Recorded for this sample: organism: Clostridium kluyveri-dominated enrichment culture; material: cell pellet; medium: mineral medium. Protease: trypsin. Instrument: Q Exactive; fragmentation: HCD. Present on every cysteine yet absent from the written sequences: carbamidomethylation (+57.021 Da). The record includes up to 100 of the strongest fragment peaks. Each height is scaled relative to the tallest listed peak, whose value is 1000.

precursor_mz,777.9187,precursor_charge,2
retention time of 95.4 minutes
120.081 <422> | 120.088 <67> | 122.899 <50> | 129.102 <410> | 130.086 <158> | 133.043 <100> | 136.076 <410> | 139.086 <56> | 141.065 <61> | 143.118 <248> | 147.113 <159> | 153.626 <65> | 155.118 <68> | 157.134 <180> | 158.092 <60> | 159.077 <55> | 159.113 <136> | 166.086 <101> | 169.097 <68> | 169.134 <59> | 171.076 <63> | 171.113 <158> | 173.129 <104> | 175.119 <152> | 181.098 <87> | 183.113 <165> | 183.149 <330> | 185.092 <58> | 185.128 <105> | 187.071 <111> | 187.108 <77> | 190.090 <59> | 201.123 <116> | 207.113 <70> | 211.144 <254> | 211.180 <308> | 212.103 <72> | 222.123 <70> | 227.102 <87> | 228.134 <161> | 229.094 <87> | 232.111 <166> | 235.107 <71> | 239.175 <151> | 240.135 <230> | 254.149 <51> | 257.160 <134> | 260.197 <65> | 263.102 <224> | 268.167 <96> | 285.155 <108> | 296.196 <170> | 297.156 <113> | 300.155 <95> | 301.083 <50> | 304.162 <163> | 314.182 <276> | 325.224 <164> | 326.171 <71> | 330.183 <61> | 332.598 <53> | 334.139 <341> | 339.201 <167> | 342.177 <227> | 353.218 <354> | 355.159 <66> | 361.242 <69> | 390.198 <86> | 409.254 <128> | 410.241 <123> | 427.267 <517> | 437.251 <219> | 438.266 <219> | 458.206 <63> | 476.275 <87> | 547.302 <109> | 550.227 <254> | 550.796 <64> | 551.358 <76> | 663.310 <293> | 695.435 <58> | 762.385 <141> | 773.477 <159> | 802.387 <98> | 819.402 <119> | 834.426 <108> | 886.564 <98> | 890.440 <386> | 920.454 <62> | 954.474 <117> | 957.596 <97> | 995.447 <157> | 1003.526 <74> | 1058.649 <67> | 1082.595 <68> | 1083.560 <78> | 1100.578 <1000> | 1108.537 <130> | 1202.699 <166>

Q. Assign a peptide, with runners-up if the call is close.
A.
1. GLGGGLPIGAVLCNEK (high, 99%)

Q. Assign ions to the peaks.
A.
y1-H2O	129.10
y1-NH3	130.09
immonium C(cam)	133.04
a2	143.12
y1	147.11
b2	171.11
b3	228.13
a4	257.16
GLP internal	268.17
b4	285.16
a5	314.18
PIGA internal	339.20
b5	342.18
y3	390.20
b6-H2O	437.25
y4	550.23
y10++	550.80
PIGAVL internal	551.36
y5	663.31
y6	762.39
y8	890.44
y9	1003.53
y10-NH3	1083.56
y10	1100.58